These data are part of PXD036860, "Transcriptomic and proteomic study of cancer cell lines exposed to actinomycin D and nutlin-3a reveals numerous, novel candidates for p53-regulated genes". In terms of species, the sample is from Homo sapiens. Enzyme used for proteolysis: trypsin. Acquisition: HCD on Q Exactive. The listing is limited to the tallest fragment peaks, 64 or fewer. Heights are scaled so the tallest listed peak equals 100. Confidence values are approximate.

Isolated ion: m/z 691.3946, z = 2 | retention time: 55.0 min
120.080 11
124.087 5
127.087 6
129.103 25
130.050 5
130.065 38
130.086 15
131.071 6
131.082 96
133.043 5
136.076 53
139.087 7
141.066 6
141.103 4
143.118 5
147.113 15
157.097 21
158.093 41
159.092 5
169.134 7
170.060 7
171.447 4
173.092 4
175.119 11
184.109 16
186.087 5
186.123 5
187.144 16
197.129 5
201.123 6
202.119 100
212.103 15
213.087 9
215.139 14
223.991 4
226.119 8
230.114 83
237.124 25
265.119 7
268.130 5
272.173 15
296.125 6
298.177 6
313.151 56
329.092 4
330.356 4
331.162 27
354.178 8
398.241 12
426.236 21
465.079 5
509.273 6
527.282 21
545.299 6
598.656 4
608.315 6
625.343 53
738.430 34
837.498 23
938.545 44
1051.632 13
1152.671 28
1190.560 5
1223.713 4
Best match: [Carbamidomethyl]-TATITVLPQQPR, good
Explained intensity: 67%; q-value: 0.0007; Source protein: Tyrosine-protein kinase receptor UFO (AXL, P30530); Species: Homo sapiens
Annotated peaks:
202.119  a2+
131.082  a1+
230.114  b2+
313.151  b3-H2O+
625.343  y5+
938.545  y8+
158.093  y1-NH3+
738.430  y6+
1152.671  y10+
331.162  b3+
837.498  y7+
426.236  b4-H2O+
527.282  b5-H2O+
187.144  int(TI-CO)
272.173  y2+
212.103  b2-H2O+
215.139  int(TI)
1051.632  y9+
175.119  y1+
354.178  int(PQQ)
226.119  int(PQ)
201.123  int(TV)
608.315  y5-NH3+
545.299  b5+
197.129  int(TI-H2O)
173.092  int(AT)
1223.713  y11+